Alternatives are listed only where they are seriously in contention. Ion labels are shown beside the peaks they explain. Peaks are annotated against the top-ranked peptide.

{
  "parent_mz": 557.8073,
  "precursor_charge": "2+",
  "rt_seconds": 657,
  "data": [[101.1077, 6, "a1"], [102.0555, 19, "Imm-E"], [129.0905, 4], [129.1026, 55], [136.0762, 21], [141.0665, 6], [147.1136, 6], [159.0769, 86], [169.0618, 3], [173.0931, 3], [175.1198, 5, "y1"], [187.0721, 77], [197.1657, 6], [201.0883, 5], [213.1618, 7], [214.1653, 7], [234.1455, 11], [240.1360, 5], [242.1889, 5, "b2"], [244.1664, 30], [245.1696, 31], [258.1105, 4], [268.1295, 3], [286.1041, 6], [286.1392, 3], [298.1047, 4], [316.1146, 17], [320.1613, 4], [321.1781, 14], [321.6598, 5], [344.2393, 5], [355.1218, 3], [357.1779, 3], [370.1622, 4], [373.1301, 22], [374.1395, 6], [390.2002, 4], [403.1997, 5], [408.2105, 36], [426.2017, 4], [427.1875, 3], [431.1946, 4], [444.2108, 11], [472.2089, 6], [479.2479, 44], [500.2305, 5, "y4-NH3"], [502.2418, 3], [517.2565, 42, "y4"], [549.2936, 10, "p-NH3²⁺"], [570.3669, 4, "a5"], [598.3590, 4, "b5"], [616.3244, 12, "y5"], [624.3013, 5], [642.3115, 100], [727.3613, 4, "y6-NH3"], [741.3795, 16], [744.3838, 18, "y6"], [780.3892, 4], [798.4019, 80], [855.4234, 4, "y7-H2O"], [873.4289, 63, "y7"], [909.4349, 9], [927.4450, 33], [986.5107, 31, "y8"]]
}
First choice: KIEQVPMNR
Estimated confidence: near certain
Theoretical neutral mass: 1113.5965 Da | Mass error: +3.2 ppm | Matched intensity: 22% | Source protein: Flagellar hook-associated protein 2 (DVU_0863, Q72DR6) | Organism: Nitratidesulfovibrio vulgaris | Neutral mass: 1113.600 Da | Order not fixed by the main ion series: P6-N8
Apparently also in the isolation window: DAEGVYASSSK (2+), giving y1 = 147.1136, b2 = 187.0721, y2 = 234.1455, b3 = 316.1146, y3 = 321.1781, y4 = 408.2105, b5 = 472.2089, y5 = 479.2479, y6 = 642.3115, y7 = 741.3795, y8 = 798.4019, y9 = 927.4450

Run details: The study's record names Nitratidesulfovibrio vulgaris str. Hildenborough and Methanococcus maripaludis S2. The sample: material: whole cells; medium: CCMA medium, anaerobic, 37 °C; time: stationary phase. The protease used was trypsin. Instrument: Orbitrap Exploris 480, HCD.